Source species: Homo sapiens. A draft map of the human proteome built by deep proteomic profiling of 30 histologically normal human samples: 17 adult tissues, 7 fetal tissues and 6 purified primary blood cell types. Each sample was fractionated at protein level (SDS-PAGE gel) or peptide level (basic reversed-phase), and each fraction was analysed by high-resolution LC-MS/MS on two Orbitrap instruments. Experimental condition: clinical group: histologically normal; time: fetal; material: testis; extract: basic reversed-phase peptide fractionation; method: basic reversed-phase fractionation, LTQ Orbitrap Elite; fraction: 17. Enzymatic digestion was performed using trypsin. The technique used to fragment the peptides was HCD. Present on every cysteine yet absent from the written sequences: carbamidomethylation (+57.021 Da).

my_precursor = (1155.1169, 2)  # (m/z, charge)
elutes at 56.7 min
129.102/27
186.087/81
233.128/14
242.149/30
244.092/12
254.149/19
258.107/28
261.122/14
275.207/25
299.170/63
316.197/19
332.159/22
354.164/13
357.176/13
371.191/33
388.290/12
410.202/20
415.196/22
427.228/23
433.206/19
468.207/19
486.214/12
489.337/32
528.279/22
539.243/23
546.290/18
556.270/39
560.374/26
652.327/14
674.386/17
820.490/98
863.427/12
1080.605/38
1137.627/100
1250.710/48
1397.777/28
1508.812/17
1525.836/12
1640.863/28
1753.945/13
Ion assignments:
275.207 → y2
388.290 → y3
489.337 → y4
560.374 → y5
820.490 → y7
1080.605 → y9
1137.627 → y10
1250.710 → y11
1397.777 → y12
1525.836 → y13
1640.863 → y14
1753.945 → y15
186.087 → b2
299.170 → b3
427.228 → b4
556.270 → b5
129.102 → y1-H2O
1508.812 → y13-NH3
410.202 → b4-NH3
539.243 → b5-NH3
652.327 → b6-NH3
528.279 → a5
233.128 → int PY-CO
242.149 → int LQ
244.092 → int DQ
258.107 → int QE
261.122 → int PY
332.159 → int PYA
357.176 → int LDQ
371.191 → int LQE
415.196 → int GPYP
433.206 → int PYAT
486.214 → int QELD
546.290 → int PYATL
674.386 → int PYATLK
Ranked matches:
1. ANLQELDQFLGPYPYATLKK: 99%
PTMs: none | Theoretical neutral mass: 2308.2103 Da | Intensity explained: 93% | Bonds covered: 15 of 19 | Source protein: Protein AAR2 homolog (AAR2, Q9Y312) | Residues: 113-132 | Taxon: Homo sapiens | Observed mass: 2308.219 Da | Order not shown by the fragments: A1-N2, P12-Y13, P14-Y15